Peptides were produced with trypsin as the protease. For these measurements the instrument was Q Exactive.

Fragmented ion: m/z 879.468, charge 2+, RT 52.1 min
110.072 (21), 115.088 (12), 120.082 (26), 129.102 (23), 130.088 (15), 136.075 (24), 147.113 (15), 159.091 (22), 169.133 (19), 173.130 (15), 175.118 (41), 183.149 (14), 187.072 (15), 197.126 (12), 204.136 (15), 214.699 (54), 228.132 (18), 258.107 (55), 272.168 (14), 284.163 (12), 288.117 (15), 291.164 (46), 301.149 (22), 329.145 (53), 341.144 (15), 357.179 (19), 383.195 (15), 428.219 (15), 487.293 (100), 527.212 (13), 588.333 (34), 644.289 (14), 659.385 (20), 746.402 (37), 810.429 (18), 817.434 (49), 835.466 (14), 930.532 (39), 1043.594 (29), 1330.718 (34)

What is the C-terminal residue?
Lysine, K.

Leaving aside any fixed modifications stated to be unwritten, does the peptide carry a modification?
No, there is none to report.

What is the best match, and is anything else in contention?
AADAVSEALLASATPVSGK, 99%

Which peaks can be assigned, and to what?
y5 at 487.293; b3 at 258.107; b4 at 329.145; y9 at 817.434; y3 at 291.164; y10 at 930.532; y8 at 746.402; y14 at 1330.718; y6 at 588.333; y11 at 1043.594; y1-H2O at 129.102; a4 at 301.149; y7 at 659.385; int. ADAV at 357.179; int. PV-CO at 169.133; int. AD at 187.072; y1 at 147.113; y2 at 204.136; int. SEA at 288.117; b5 at 428.219; y1-NH3 at 130.088; b7 at 644.289; int. PVS at 284.163; a2 at 115.088; int. PV at 197.126

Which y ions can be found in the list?
y1, y2, y3, y5, y6, y7, y8, y9, y10, y11 and y14.